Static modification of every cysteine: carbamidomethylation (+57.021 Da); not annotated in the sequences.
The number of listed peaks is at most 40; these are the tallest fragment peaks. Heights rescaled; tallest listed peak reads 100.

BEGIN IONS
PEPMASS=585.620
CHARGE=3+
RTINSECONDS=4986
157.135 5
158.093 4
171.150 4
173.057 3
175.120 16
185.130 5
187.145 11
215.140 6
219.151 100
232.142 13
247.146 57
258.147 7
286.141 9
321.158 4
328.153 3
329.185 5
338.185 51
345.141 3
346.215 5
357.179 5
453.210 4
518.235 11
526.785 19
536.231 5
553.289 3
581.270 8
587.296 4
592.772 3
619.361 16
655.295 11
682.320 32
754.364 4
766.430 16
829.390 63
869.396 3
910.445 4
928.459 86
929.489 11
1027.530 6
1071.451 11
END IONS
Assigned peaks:
- y1 +R, 175.120
- y2 +G, 232.142
- y5 +GND, 518.235
- y6 +H, 655.295
- y6++, 328.153
- y7 +V, 754.364
- y8 +D, 869.396
- y10 +SN[Deamidated], 1071.451
- y10++, 536.231
- y11++ +L, 592.772
- b2 +DG, 173.057
- b3 +L, 286.141
- b4 +A, 357.179
- y1-NH3, 158.093
- a3, 258.147
- a4, 329.185
Likeliest peptide: DGLALTLSN[Deamidated]DVHGNDGR 95%
Molecular formula: C71H115N23O29
Calculated monoisotopic mass: 1753.8231 Da
Matched intensity: 18%
Bond coverage: 11 of 16
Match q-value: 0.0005
Precursor neutral mass: 1753.838 Da

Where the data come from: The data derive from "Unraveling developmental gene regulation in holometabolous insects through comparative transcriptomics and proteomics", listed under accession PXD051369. Sample organism: Bombyx mori. Sample details: material: whole animal; time: egg, freshly laid (white); stage: egg. For digestion, trypsin was used. The instrument was Orbitrap Exploris 480, and the fragmentation method was HCD.